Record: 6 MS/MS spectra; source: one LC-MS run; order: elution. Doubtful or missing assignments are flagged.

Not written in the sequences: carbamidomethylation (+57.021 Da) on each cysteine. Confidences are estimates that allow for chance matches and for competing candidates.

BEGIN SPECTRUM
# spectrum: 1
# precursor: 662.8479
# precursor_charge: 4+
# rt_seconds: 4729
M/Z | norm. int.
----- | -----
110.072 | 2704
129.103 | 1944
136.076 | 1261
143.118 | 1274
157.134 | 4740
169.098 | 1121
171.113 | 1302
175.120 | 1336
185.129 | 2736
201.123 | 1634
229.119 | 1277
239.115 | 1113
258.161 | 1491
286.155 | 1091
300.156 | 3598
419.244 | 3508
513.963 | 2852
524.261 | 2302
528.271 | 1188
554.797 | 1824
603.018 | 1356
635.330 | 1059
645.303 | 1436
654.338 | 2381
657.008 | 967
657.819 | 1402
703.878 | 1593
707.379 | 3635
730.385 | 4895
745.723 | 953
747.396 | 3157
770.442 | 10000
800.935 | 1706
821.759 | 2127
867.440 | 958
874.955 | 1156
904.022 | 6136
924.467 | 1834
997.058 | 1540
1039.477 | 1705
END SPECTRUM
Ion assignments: 175.12 = y1, 730.39 = y8, 867.44 = y9, 924.47 = y10, 554.80 = y12 2+, 703.88 = y16 2+, 747.40 = y17 2+, 185.13 = b2, 300.16 = b3, 528.27 = b5, 157.13 = a2, 110.07 = imm H
Candidate peptides:
#1 ALDLDPSKTN[Deamidated]VSGGAIALGHPLGGSGSR [leaning]
#2 ALDLDPSKTNVSGGAIALGHPLGGSGSR picked at isotope +1 [doubtful]
Either deamidation, or the instrument picked a heavier isotope.

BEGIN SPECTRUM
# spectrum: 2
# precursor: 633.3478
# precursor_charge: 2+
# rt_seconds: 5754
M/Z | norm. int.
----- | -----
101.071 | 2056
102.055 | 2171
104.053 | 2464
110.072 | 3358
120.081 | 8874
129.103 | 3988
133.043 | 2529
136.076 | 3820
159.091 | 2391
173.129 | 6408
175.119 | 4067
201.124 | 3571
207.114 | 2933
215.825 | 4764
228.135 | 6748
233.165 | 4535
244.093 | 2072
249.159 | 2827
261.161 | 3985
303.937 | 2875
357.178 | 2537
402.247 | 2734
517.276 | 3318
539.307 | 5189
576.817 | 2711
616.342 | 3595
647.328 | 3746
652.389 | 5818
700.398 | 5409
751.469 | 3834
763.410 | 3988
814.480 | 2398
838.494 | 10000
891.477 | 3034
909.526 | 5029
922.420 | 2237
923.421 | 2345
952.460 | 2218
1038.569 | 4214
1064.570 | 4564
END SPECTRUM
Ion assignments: 175.12 = y1, 402.25 = y3, 539.31 = y4, 652.39 = y5, 751.47 = y6, 838.49 = y7, 909.53 = y8, 1038.57 = y9, 576.82 = y10 2+, 228.14 = b2, 357.18 = b3, 102.06 = imm E, 110.07 = imm H
Candidate peptides:
#1 LNEASVLHNLR [fairly confident]

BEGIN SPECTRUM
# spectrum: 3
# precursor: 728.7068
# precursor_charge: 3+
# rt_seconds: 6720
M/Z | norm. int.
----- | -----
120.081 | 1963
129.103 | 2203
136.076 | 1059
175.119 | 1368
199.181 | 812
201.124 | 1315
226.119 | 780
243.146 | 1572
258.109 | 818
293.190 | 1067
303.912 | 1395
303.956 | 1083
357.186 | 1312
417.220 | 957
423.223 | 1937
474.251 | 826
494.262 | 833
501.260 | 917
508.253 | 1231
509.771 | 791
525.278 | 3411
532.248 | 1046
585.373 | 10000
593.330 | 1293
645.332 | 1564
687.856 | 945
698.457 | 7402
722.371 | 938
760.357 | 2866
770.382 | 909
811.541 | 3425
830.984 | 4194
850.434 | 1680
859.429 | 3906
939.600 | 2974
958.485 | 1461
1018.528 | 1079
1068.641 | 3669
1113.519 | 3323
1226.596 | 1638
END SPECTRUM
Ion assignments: 175.12 = y1, 417.22 = y3, 532.25 = y4, 645.33 = y5, 760.36 = y6, 859.43 = y7, 770.38 = b6, 1113.52 = b9, 1226.60 = b10
Candidate peptides:
#1 N[Deamidated]RLQQELDDLVVDLDNQR [leaning]
#2 NRLQQ[Deamidated]ELDDLVVDLDNQR [doubtful]
#3 NRLQ[Deamidated]QELDDLVVDLDNQR [doubtful]
The fragments leave the site open.

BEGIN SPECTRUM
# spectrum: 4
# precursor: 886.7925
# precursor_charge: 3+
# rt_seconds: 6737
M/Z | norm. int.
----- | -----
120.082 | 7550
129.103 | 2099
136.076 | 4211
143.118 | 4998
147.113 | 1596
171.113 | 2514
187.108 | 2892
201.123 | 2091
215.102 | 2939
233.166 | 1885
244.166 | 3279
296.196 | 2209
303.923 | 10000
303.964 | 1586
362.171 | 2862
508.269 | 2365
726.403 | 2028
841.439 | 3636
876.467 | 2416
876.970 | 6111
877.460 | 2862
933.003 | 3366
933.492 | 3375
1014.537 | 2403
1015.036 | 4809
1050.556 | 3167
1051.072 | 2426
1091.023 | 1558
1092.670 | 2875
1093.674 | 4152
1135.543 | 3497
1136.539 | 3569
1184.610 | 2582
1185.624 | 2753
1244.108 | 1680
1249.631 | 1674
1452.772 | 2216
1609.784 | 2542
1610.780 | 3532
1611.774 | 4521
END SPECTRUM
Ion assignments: 508.27 = y3, 1184.61 = y9, 726.40 = y12 2+, 841.44 = y14 2+, 876.97 = y15 2+, 933.49 = y16 2+, 1015.04 = y17 2+, 1050.56 = y18 2+, 1244.11 = y22 2+, 171.11 = b2, 143.12 = a2, 120.08 = imm F, 136.08 = imm Y, 1185.62 = y9 M+1
Candidate peptides:
#1 GIDGSQAYIATQ[Deamidated]GPLPHTLLDFWR picked at isotope +1 [tentative]
#2 GIDGSQAYIATQGPLPHTLLDFWR picked at isotope +2 [doubtful]
Either deamidation, or the instrument picked a heavier isotope.

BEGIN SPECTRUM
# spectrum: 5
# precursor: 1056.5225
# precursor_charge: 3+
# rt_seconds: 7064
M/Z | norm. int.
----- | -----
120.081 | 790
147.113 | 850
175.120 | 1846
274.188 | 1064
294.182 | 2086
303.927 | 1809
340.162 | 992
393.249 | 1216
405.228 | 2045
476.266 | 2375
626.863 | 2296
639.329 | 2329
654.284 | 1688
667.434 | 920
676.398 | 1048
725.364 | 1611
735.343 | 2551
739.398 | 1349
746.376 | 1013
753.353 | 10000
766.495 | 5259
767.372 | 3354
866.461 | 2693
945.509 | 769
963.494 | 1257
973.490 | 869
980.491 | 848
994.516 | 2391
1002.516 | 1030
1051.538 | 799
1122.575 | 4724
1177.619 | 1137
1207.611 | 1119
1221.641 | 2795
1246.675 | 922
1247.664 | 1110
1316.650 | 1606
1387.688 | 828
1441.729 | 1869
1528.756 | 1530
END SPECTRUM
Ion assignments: 175.12 = y1, 274.19 = y2, 405.23 = y3, 476.27 = y4, 639.33 = y5, 866.46 = y7, 994.52 = y8, 1122.58 = y9, 1221.64 = y10, 1441.73 = y12, 1528.76 = y13, 1207.61 = y21 2+, 340.16 = b3, 654.28 = b6, 753.35 = b7, 963.49 = b9, 1177.62 = b11, 746.38 = b14 2+, 735.34 = b7-H2O, 120.08 = imm F
Candidate peptides:
#1 THTQDAVPLTLGQEFSGYVQQVQYAMVR picked at isotope +1 [fairly confident]

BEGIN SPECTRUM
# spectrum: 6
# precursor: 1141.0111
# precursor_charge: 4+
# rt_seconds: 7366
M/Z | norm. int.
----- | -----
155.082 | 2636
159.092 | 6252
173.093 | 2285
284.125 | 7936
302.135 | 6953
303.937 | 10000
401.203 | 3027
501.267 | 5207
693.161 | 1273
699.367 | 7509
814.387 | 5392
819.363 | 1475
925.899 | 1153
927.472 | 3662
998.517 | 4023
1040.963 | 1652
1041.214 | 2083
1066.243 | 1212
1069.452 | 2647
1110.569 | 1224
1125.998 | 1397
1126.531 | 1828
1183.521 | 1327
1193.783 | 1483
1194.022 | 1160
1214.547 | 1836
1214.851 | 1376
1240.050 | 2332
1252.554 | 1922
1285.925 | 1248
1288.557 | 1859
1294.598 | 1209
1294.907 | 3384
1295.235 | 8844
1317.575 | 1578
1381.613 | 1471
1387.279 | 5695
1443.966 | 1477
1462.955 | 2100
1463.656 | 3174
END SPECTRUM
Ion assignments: 925.90 = y14 2+, 1040.96 = y16 2+, 1069.45 = y17 2+, 1126.00 = y18 2+, 1183.52 = y19 2+, 1240.05 = y20 2+, 1288.56 = y31 3+, 1317.58 = y32 3+, 1463.66 = y36 3+, 173.09 = b2, 302.14 = b3, 401.20 = b4, 1462.96 = b37 3+, 155.08 = b2-H2O, 284.13 = b3-H2O, 159.09 = imm W
Candidate peptides:
#1 ATEVPLSWESFN[Deamidated]KGDCFIIDLGTEIYQWCGSSCNKYER [tentative]
#2 ATEVPLSWESFNKGDCFIIDLGTEIYQWCGSSCNKYER picked at isotope +1 [doubtful]
Either deamidation, or the instrument picked a heavier isotope.

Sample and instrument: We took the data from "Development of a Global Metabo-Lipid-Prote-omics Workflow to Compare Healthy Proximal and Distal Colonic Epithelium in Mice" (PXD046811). Sampled organism(s): Mus musculus. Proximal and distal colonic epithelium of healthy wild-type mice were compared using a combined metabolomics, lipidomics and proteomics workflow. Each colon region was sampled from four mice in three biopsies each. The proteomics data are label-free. The digesting enzyme was trypsin. Fragmentation by HCD; spectra measured on Q Exactive HF-X.